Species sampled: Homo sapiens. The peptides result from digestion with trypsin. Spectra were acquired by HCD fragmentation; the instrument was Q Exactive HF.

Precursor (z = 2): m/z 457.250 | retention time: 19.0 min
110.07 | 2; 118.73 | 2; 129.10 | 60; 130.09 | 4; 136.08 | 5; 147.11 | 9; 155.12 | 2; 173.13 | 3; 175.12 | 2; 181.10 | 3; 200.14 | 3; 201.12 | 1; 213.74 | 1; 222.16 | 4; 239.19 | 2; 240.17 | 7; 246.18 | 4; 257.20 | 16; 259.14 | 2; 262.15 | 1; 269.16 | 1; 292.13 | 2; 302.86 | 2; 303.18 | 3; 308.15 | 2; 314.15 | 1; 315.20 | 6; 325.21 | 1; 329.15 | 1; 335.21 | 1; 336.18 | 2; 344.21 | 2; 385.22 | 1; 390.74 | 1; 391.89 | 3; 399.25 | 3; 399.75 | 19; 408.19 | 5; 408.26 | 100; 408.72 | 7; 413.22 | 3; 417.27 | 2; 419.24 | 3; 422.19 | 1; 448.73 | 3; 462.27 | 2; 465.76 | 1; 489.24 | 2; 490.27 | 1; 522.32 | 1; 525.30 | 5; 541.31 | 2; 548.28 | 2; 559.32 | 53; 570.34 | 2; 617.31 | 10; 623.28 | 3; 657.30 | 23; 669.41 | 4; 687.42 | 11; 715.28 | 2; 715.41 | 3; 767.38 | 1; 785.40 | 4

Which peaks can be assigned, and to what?
408.26 [precursor-H3PO4^2+]; 129.10 [y1-H2O]; 559.32 [y5-H3PO4]; 657.30 [y5]; 257.20 [b2]; 687.42 [y6-H3PO4]; 147.11 [y1]; 240.17 [b2-NH3]; 315.20 [y3-H3PO4]; 669.41 [b6-H3PO4]; 785.40 [y6]; 130.09 [y1-NH3]; 246.18 [y2]; 448.73 [precursor-NH3^2+]; 239.19 [b2-H2O]; 462.27 [y4-H3PO4]; 570.34 [b5-H3PO4]; 344.21 [y6-H3PO4^2+]; 329.15 [y5^2+]; 335.21 [b6-H3PO4^2+]; 767.38 [b6]

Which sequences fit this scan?
KKPFS[+79.9663]VK
Estimated confidence: 0.99
Not ruled out: none found